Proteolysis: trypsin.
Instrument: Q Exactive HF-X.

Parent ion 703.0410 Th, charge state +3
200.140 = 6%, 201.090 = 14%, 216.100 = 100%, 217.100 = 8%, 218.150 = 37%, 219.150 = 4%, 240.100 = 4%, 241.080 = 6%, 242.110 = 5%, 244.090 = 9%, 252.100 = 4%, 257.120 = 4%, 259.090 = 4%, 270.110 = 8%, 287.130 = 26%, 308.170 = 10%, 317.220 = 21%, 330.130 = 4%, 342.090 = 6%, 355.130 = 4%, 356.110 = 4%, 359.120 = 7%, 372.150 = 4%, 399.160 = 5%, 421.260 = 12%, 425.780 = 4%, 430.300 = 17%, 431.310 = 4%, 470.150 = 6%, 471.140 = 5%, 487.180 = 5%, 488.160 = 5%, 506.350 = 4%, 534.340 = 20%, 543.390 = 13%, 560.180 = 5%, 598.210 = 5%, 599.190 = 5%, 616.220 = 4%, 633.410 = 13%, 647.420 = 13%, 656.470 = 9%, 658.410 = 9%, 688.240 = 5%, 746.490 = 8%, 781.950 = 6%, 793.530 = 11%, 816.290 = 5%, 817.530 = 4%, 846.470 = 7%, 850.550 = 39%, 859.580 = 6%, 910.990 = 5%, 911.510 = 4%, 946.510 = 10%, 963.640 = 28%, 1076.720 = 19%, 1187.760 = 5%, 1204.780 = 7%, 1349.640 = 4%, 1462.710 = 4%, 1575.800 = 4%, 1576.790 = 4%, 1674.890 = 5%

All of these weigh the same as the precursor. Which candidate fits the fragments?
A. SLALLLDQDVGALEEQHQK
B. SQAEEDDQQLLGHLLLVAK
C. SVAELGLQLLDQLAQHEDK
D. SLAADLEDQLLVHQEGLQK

B; SQAEEDDQQLLGHLLLVAK. Counting the matched b and y ions gives 0 for A, 16 for B, 1 for C and 0 for D.

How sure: secure, 99%
Peak labels: y2 = 218.150, y3 = 317.220, y4 = 430.300, y5 = 543.390, y6 = 656.470, y7 = 793.530, y8 = 850.550, y8²⁺ = 425.780, y9 = 963.640, y10 = 1076.720, y11 = 1204.780, y14²⁺ = 781.950, y15²⁺ = 846.470, y16²⁺ = 910.990, y17²⁺ = 946.510, b2 = 216.100, y2-H2O = 200.140, y11-NH3 = 1187.760, y12-NH3²⁺ = 658.410, y15-NH3 = 1674.890, b3-NH3 = 270.110, internal LGH = 308.170, internal AEE = 330.130, internal DDQ = 359.120, internal DQQ = 372.150, internal DDQQ = 487.180, internal EDDQ = 488.160